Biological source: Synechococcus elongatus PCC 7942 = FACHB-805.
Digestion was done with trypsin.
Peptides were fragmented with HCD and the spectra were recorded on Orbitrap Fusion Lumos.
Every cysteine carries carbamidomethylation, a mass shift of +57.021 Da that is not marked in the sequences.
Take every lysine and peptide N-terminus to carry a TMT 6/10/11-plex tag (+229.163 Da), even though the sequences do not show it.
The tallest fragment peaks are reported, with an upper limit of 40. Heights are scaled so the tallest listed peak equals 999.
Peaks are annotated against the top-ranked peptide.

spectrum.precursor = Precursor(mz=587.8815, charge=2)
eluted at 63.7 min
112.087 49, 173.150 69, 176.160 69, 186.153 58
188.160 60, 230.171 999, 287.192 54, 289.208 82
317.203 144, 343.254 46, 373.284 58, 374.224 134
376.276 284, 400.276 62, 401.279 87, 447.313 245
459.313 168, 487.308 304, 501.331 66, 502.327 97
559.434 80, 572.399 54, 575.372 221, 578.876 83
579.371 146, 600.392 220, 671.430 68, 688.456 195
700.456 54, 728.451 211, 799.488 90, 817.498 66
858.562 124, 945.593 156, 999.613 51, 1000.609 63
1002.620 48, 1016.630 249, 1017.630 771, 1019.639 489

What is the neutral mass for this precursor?
1173.748 Da, found by subtracting 1.00728 from the m/z and multiplying the difference by 2.

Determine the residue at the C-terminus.
Lysine, i.e. K.

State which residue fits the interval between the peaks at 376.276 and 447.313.
The peaks are 71.037 apart, matching alanine (A) with residue mass 71.037.

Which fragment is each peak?
376.28 y(1), 447.31 y(2), 575.37 y(3), 688.46 y(4), 858.56 y(6), 317.20 b(1), 374.22 b(2), 487.31 b(3), 600.39 b(4), 728.45 b(5), 799.49 b(6), 671.43 y(4)-NH3, 289.21 a(1), 459.31 a(3), 572.40 a(4), 700.46 a(5), 578.88 precursor-H2O++, 579.37 precursor-NH3++, 230.17 intact tag

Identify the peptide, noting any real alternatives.
  SGLLQAK (99%)

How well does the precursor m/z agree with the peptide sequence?
Theoretical m/z 587.8816; mass error -0.2 ppm.

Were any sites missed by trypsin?
Zero missed sites.

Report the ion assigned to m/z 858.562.
The peak at m/z 858.562 comes from y(6), that is, the last 6 residues (GLLQAK), charge 1+.

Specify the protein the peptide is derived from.
Phenazine biosynthesis PhzC/PhzF protein (Synpcc7942_1598, Q31MU1), residues 100 to 106 (shared; other genes: 2).